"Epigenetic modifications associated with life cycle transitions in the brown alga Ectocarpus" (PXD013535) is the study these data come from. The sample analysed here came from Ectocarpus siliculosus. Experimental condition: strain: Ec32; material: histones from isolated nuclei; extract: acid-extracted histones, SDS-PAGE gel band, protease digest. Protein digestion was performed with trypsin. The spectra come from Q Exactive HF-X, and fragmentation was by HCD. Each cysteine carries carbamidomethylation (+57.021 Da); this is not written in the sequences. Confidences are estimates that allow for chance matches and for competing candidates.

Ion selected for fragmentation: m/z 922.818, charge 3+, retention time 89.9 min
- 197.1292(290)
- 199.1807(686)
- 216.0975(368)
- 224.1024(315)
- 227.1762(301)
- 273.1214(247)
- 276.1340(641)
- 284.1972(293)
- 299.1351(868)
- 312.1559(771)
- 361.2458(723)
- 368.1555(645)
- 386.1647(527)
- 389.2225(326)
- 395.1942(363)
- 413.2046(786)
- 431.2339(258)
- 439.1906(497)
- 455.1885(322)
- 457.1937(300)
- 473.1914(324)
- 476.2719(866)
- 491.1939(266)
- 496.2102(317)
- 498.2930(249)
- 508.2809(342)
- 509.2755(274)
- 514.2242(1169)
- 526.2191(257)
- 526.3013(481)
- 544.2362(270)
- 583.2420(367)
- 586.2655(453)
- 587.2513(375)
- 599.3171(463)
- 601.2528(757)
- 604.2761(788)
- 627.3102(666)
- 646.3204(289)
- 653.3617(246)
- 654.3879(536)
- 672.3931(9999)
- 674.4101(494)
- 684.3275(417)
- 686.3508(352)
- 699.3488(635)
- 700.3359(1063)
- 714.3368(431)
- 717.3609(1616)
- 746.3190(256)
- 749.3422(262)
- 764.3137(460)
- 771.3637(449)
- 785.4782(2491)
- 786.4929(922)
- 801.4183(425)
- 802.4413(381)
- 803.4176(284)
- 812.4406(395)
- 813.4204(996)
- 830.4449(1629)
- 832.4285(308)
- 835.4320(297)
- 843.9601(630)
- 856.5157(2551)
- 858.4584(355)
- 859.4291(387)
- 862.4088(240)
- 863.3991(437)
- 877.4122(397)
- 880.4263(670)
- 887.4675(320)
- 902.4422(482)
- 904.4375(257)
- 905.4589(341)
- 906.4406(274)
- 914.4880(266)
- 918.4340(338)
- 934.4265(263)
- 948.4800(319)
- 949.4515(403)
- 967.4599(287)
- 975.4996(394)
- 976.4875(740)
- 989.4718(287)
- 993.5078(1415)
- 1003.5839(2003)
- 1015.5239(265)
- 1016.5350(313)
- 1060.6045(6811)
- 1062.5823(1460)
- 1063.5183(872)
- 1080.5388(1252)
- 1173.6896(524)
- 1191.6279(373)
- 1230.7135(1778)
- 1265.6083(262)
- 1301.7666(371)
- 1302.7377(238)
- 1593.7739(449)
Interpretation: IIGM[Oxidation]NTAIYSPSGGSAGIGFAIPVDTLK (0.99)
PTMs: oxidation on M4
Theoretical neutral mass: 2765.4310 Da
Share of listed intensity explained: 65%
Organism: Ectocarpus siliculosus
Observed mass: 2765.432 Da
Order taken from the database: N5-T6, P11-A16, P23-V24, T26-K28
Explained peaks: 361.2458: y3, 476.2719: y4, 672.3931: y6, 785.4782: y7, 856.5157: y8, 1003.5839: y9, 1060.6045: y10, 1173.6896: y11, 1230.7135: y12, 843.9601: y18++, 887.4675: y19++, 227.1762: b2, 284.1972: b3, 431.2339: b4, 646.3204: b6, 717.3609: b7, 830.4449: b8, 993.5078: b9, 1080.5388: b10, 1593.7739: b17, 654.3879: y6-H2O, 1016.5350: y21-H2O++, 653.3617: b7-CH4SO, 699.3488: b7-H2O, 700.3359: b7-NH3, 812.4406: b8-H2O, 813.4204: b8-NH3, 975.4996: b9-H2O, 976.4875: b9-NH3, 1063.5183: b10-NH3, 199.1807: a2, 197.1292: int. PV, 216.0975: int. NT, 273.1214: int. GGSA, 276.1340: int. GFA, 299.1351: int. PSGG, 312.1559: int. PVD, 386.1647: int. PSGGS, 413.2046: int. PVDT